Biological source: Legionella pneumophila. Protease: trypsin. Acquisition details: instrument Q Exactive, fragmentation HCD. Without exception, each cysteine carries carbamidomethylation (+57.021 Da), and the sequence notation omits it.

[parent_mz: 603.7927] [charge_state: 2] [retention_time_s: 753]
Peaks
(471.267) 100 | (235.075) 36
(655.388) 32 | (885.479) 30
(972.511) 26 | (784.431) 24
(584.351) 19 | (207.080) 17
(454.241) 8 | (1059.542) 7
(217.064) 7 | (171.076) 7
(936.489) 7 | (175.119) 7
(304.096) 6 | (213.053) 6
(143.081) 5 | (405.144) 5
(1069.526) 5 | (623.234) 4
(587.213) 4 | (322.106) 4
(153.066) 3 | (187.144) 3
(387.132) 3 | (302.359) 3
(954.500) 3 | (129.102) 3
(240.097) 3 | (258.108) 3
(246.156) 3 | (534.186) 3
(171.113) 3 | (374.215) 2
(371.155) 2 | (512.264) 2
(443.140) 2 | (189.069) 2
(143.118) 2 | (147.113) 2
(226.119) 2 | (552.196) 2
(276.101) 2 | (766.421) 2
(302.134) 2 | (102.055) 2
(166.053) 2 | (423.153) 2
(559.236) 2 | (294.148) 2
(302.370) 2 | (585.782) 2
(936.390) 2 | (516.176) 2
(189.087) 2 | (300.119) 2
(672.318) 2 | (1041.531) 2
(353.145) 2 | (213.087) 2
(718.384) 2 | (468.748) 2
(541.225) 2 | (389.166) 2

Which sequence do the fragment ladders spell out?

Neutral mass 1205.571 Da (precursor m/z 603.7927, 2+).

Stepping through the y ions from the C-terminus, beginning from water plus a proton (19.018):
y1 175.119: +156.101 = R
y2 246.156: +71.037 = A
y3 374.215: +128.059 = Q
y4 471.267: +97.052 = P
y5 584.351: +113.084 = L/I
y6 655.388: +71.037 = A
y7 784.431: +129.043 = E
y8 885.479: +101.048 = T
y9 972.511: +87.032 = S
y10 1059.542: +87.031 = S
Step from the final y ion to the whole peptide (MH+): 147.04 = M(+15.99)

Here is the b series, read from the N-terminus and starting from a proton (1.007):
b2 235.075: +234.068 = a gap, perhaps M(+15.99) + S
b3 322.106: +87.031 = S
b4 423.153: +101.047 = T
b5 552.196: +129.043 = E
b6 623.234: +71.038 = A

The matched sequence, M(ox)SSTEAIPQAR, has a theoretical mass of 1205.571 Da. These steps cannot tell L from I.

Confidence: 99%
Fragment assignments:
immonium E: 102.055
b2-CH4SO+: 171.076
y1+: 175.119
int. ST: 189.087
a2+: 207.080
b2-H2O+: 217.064
int. PQ: 226.119
b2+: 235.075
y2+: 246.156
b3-CH4SO+: 258.108
int. TEA: 302.134
b3-H2O+: 304.096
b3+: 322.106
y3+: 374.215
int. STEA: 389.166
b4-H2O+: 405.144
b4+: 423.153
y4-NH3+: 454.241
y4+: 471.267
b5-H2O+: 534.186
b5+: 552.196
b6-CH4SO+: 559.236
y5+: 584.351
b6+: 623.234
y6+: 655.388
b7-CH4SO+: 672.318
y7-H2O+: 766.421
y7+: 784.431
y8+: 885.479
y9-H2O+: 954.500
y9+: 972.511
y10-H2O+: 1041.531
y10+: 1059.542